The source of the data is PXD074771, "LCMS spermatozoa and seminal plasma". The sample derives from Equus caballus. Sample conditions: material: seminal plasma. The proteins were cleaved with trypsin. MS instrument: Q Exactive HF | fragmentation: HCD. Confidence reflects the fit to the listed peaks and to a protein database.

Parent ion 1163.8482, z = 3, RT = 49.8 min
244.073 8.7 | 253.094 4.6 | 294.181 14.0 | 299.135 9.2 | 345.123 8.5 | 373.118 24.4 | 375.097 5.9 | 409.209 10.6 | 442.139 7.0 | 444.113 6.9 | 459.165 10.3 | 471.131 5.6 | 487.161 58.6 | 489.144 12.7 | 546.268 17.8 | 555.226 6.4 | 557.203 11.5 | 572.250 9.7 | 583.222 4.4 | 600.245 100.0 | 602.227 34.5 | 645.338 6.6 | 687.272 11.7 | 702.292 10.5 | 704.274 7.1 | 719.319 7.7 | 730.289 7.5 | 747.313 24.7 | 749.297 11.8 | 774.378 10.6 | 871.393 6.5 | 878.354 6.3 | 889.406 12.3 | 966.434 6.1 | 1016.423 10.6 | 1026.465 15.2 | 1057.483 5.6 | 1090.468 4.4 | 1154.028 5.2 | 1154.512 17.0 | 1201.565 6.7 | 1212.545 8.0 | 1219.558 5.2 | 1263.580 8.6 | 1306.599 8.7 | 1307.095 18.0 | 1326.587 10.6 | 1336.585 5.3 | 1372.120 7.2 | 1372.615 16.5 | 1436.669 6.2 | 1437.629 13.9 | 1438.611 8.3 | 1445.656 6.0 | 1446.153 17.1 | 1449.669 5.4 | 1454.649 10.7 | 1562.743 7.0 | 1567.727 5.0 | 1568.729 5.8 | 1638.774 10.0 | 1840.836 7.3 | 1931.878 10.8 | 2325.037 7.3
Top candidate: (+26.02)-C(+57.02)GENLFMSSIPNSWSDAIQNWHDEVHDFK
Match confidence: 90%
Next best: none
Precursor mass error: +1.1 ppm | Explained intensity: 73% | Measured neutral mass: 3488.523 Da | Residues the ladder does not order: C1-G2, P11-W14, S15-D16, F28-K29
Assigned peaks: 244.073 (b2); 253.094 (HD internal); 294.181 (y2); 299.135 (PNS internal); 345.123 (a3); 373.118 (b3); 409.209 (y3); 459.165 (a4); 487.161 (b4); 546.268 (y4); 572.250 (a5); 583.222 (b5-NH3); 600.245 (b5); 645.338 (y5); 687.272 (PNSWSD internal); 719.319 (y11-NH3(2+)); 730.289 (b6-NH3); 747.313 (b6); 774.378 (y6); 871.393 (y7-H2O); 878.354 (b7); 889.406 (y7); 1026.465 (y8); 1154.512 (y19-NH3(2+)); 1212.545 (y9); 1219.558 (y20(2+)); 1306.599 (y22(2+)); 1307.095 (y22(2+) M+1); 1326.587 (y10); 1372.120 (y23(2+)); 1372.615 (y23(2+) M+1); 1437.629 (y11-NH3); 1445.656 (y24(2+)); 1446.153 (y24(2+) M+1); 1454.649 (y11); 1567.727 (y12); 1568.729 (y12 M+1); 1638.774 (y13); 1840.836 (y15); 2325.037 (y19)